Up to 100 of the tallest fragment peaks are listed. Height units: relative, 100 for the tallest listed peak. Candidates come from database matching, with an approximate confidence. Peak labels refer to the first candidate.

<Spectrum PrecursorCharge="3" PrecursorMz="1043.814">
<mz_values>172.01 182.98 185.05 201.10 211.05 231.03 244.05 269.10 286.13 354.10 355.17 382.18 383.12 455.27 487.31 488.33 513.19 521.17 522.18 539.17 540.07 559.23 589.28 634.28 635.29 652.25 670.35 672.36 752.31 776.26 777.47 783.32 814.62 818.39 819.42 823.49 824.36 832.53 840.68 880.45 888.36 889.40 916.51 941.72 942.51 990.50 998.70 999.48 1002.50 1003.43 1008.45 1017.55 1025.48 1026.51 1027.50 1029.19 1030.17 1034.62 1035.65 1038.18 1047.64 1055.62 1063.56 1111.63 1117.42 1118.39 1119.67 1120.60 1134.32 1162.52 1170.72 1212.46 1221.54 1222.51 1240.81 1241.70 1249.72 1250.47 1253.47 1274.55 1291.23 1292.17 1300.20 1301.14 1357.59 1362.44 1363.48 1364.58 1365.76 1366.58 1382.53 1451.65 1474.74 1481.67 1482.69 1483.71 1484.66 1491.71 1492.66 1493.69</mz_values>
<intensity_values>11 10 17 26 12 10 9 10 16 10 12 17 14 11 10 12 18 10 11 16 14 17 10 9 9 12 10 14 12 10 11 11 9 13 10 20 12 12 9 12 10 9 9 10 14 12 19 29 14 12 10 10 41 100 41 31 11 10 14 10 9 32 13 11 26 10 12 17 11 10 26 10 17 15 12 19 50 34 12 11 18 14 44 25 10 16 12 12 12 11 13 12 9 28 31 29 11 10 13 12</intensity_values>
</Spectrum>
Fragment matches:
- 185.05: y1 +R[Label:13C(6)15N(4)]
- 559.23: y5
- 672.36: y6 +L
- 888.36: y8 +SE
- 1002.50: y9 +N
- 1117.42: y10 +D
- 1253.47: y11 +K[Label:13C(6)15N(2)]
- 1382.53: y12 +E
- 1055.62: y19^2
- 1170.72: y21^2 +TE
- 1249.72: y23^2 +GT
- 1300.20: y24^2 +T
- 1365.76: y25^2 +M
- 211.05: b2-18
- 382.18: b4-18
- 513.19: b5-18
- 201.10: a2
- 286.13: y2 or b3
- 1118.39: y10 13C
Proposed peptide: EVGNMTGTTEINSDQGLEK[Label:13C(6)15N(2)]DNSELGSETR[Label:13C(6)15N(4)]
Confidence: 99%
Mods: a heavy SILAC label on K19 and a heavy SILAC label on R29; Formula: C111[13C]12H203N31[15N]6O55S; Explained intensity: 24%; Backbone bonds with an ion: 13 of 28; Source protein: YY1-associated protein 1 (YY1AP1, Q9H869); Order not fixed by the main ion series: E1-N4, G7-T8, T9-E10, I11-L17, S22-E23, G25-T28

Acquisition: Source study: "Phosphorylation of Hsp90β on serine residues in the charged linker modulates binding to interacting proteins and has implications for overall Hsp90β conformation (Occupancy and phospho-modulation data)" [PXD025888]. Material from Homo sapiens was analysed. The instrument used was Orbitrap Fusion. The fragment scans are low resolution (about ±0.5 m/z).